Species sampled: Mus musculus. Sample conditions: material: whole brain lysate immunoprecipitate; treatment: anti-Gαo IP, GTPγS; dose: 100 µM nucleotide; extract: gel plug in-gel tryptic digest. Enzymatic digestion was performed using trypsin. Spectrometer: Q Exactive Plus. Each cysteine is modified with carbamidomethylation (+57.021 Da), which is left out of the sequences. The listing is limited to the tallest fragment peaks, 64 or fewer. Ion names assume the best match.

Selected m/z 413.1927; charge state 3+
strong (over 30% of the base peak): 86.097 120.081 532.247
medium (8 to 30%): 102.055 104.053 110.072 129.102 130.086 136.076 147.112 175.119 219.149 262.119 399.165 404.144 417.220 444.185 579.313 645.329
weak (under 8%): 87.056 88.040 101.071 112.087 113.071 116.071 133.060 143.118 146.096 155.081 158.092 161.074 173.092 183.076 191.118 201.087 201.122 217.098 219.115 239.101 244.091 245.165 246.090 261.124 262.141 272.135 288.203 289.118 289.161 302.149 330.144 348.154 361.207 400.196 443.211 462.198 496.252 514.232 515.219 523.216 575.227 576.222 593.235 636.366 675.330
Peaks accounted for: 175.119 is y1+ +R; 289.161 is y2+ +N; 417.220 is y3+ +Q; 532.247 is y4+ +D; 645.329 is y5+ +I; 201.087 is b2+ +EA; 348.154 is b3+ +F; 462.198 is b4+ +N; 593.235 is b5+ +M; 158.092 is y1-NH3+; 272.135 is y2-NH3+; 400.196 is y3-NH3+; 514.232 is y4-H2O+; 515.219 is y4-NH3+; 183.076 is b2-H2O+; 330.144 is b3-H2O+; 444.185 is b4-H2O+; 575.227 is b5-H2O+; 102.055 is a1+; 173.092 is a2+; 191.118 is int. AF-CO; 219.115 is int. AF; 244.091 is int. DQ; 246.090 is int. NM; 262.119 is int. FN; 86.097 is imm(L/I); 87.056 is imm(N); 88.040 is imm(D); 101.071 is imm(Q); 104.053 is imm(M); 112.087 is imm(R-NH3); 120.081 is imm(F)
Potential peptides:
1. EAFNMIDQNR (very strong, 99%)
Modified residues: none; Monoisotopic mass: 1236.5557 Da; Precursor mass error: +0.4 ppm; Share of listed intensity explained: 68%; Bond coverage: 8 of 9; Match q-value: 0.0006; Neutral mass: 1236.556 Da